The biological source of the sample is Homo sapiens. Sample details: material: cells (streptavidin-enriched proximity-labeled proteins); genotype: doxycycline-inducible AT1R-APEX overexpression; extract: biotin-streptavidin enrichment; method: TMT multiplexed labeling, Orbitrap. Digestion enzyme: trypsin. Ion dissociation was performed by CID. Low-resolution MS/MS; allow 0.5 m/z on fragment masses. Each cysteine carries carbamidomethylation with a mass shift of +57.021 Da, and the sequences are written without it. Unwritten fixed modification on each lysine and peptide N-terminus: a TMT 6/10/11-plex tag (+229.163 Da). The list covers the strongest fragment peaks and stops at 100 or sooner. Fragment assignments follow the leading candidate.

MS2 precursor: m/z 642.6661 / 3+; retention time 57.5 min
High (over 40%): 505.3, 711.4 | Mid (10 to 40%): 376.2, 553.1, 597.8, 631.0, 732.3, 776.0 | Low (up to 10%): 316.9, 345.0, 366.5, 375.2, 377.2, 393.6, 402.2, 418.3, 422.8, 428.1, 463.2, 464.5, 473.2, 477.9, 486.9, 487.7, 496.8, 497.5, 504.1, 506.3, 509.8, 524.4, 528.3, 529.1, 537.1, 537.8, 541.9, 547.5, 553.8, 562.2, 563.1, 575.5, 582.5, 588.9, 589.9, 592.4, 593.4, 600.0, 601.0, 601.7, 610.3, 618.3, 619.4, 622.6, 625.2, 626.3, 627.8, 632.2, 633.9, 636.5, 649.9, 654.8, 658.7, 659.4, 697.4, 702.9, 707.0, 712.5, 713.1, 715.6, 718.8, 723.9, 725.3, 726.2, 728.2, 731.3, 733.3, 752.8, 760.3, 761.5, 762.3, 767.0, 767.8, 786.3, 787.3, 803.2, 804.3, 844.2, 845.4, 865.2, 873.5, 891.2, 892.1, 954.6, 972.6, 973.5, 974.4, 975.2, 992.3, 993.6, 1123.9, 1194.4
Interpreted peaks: y1 (376.2), y1 M+1 (377.2), y2 (505.3), y2 M+1 (506.3), b7-H2O^2+ (553.1), b8^2+ (597.8), y3 (618.3), y3 M+1 (619.4), b10^2+ (711.4), y4 (732.3), y4 M+1 (733.3), b4 (760.3), b11^2+ (776.0), b5-H2O (873.5), b6 (992.3)
Proposed sequence: EQSWMTMANLEK, secure, 99%
Modifications: only the fixed ones
Formula: C78[13C]8H138N18[15N]2O25S2
Monoisotopic mass: 1924.9793 Da
Matched intensity: 53%
Backbone bonds with an ion: 6 of 11
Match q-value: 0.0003
Protein match: DnaJ homolog subfamily C member 21 (DNAJC21, Q5F1R6)
Taxon: Homo sapiens